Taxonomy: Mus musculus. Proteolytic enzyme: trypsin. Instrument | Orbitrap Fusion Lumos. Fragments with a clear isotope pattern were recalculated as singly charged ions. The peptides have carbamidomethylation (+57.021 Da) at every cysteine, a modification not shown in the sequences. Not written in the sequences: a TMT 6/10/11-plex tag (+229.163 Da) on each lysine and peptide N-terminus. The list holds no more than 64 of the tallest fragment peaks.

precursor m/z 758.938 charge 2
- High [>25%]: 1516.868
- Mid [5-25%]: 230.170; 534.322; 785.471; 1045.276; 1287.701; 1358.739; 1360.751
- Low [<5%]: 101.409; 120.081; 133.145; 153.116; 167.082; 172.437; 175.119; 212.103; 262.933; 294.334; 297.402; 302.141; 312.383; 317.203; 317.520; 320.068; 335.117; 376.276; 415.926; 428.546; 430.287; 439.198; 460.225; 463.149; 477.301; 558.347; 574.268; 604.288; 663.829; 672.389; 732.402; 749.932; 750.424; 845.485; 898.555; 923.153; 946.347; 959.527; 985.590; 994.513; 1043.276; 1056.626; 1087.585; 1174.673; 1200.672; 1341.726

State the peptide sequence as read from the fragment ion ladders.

The precursor at m/z 758.938, charge 2+, has a neutral mass of 1515.861 Da.

From the C-terminus, the y series, with water plus one proton (19.018) as its origin:
y1 175.119: +156.101 = R
y 732.402: +557.283 = residues left unassigned
y 845.485: +113.083 = L/I
y 959.527: +114.042 = N
y 1087.585: +128.058 = Q
y 1200.672: +113.087 = L/I
From the final y ion to the whole peptide (MH+): 316.20 = S with the terminal +229.16

Beginning at a proton (1.007), read the b ions from the N-terminus:
b1 317.203: +316.196 = S with the terminal +229.16
b2 430.287: +113.084 = L/I
b3 558.347: +128.060 = Q
b4 672.389: +114.042 = N
b5 785.471: +113.082 = L/I
b6 898.555: +113.084 = L/I
b7 985.590: +87.035 = S
b8 1056.626: +71.036 = A

b 1056.626 plus y 175.119 differs from the neutral mass plus two protons by 286.13 = residues left unassigned

What the steps support is SLQNLLSA(286.13 Da)R; they leave the rest open. L is written for L/I.

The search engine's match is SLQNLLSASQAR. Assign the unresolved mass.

SQA accounts for the 286.13 gap (calc. 286.128).
Its calculated mass is 1515.857 Da, and the precursor gives 1515.861.

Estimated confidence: 0.99
Assignments: 175.119 = y1, 230.170 = tag ion, 317.203 = b1, 430.287 = b2, 558.347 = b3, 672.389 = b4, 732.402 = y7, 749.932 = prec-H2O(2+), 750.424 = prec-NH3(2+), 785.471 = b5, 845.485 = y8, 898.555 = b6, 959.527 = y9, 985.590 = b7, 1056.626 = b8, 1087.585 = y10, 1200.672 = y11, 1516.868 = prec